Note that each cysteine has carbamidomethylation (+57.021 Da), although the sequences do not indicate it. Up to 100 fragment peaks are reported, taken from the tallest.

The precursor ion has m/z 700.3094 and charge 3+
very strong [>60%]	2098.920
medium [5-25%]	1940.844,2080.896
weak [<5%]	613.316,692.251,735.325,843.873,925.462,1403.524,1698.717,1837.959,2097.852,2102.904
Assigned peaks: nothing assigned
Suggested sequence: unidentified

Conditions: This sample is of Akkermansia muciniphila ATCC BAA-835 origin. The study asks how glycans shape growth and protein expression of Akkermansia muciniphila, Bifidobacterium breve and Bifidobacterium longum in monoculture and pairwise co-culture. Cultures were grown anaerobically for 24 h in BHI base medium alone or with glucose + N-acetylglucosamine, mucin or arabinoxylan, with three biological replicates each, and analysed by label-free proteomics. Recorded for this sample: strain: ATCC BAA-835; treatment: monoculture; medium: BHI base medium; material: cell pellet; time: 24 h. For digestion, trypsin was used. Instrument | timsTOF Pro.